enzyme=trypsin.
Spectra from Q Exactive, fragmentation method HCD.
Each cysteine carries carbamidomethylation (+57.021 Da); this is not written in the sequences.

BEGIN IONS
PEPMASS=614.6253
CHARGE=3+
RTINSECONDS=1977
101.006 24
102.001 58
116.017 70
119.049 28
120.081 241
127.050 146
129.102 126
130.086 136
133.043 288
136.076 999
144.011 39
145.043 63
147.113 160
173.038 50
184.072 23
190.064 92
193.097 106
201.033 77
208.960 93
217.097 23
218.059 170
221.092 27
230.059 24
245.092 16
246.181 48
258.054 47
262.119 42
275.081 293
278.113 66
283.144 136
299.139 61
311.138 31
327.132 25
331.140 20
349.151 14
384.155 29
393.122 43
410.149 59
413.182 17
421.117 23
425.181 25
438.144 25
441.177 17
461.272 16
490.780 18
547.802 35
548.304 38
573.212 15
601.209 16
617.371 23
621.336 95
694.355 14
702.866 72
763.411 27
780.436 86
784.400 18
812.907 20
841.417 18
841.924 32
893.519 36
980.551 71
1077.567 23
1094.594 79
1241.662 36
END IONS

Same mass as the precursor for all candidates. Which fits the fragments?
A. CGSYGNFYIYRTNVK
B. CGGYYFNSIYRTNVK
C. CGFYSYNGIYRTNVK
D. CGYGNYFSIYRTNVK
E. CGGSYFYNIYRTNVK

Chosen: B (CGGYYFNSIYRTNVK).

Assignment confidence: 0.99
Fragment matches: 147.113 [y1], 246.181 [y2], 461.272 [y4], 617.371 [y5], 780.436 [y6], 893.519 [y7], 980.551 [y8], 490.780 [y8^2+], 1094.594 [y9], 547.802 [y9^2+], 1241.662 [y10], 621.336 [y10^2+], 702.866 [y11^2+], 784.400 [y12^2+], 812.907 [y13^2+], 841.417 [y14^2+], 218.059 [b2], 275.081 [b3], 438.144 [b4], 601.209 [b5], 129.102 [y1-H2O], 130.086 [y1-NH3], 763.411 [y6-NH3], 1077.567 [y9-NH3], 694.355 [y11-NH3^2+], 133.043 [a1], 190.064 [a2], 410.149 [a4], 573.212 [a5], 193.097 [internal GY-CO], 221.092 [internal GY], 262.119 [internal FN], 278.113 [internal GGY], 283.144 [internal YF-CO], 299.139 [internal YY-CO], 311.138 [internal YF], 327.132 [internal YY], 331.140 [internal FNS-H2O], 349.151 [internal FNS], 384.155 [internal GYY], 425.181 [internal YFN], 441.177 [internal GGYY], 120.081 [immonium F], 136.076 [immonium Y], 548.304 [y9^2+ 13C], 841.924 [y14^2+ 13C]